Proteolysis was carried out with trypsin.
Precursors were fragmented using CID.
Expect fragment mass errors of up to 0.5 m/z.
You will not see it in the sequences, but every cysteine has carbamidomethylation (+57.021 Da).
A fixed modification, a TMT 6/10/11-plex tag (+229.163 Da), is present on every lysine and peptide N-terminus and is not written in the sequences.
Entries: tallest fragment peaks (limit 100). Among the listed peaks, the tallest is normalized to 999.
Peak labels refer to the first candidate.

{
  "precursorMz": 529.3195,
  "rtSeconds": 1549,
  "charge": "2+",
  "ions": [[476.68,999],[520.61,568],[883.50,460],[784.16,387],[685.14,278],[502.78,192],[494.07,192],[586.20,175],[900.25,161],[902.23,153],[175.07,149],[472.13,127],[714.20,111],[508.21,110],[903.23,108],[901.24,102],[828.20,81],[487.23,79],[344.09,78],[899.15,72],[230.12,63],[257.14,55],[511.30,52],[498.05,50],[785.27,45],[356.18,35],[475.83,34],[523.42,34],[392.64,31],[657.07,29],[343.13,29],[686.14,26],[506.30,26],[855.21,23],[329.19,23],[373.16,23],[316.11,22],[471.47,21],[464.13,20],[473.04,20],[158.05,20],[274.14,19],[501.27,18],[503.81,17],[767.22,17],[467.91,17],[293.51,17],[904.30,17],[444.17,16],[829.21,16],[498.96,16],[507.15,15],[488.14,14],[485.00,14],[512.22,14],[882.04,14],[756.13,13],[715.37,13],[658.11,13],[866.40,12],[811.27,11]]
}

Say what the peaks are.
y1 at 175.07, y3 at 373.16, y7 at 714.20, b1 at 344.09, b5 at 685.14, b6 at 784.16, b7 at 883.50, y2-NH3 at 257.14, y3-NH3 at 356.18, a1 at 316.11, b2 or y4 at 472.13, y6 or b4 at 586.20, p-H2O++ at 520.61, b5 isotope at 686.14, y7 isotope at 715.37, b6 isotope at 785.27

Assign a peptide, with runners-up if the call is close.
* NQGGVVVR, probability 0.99

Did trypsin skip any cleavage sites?
The peptide contains none.

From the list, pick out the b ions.
b1, b5, b6 and b7.

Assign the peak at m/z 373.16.
The peak at m/z 373.16 is the ion y3, which here means the last 3 residues (VVR), charge 1+.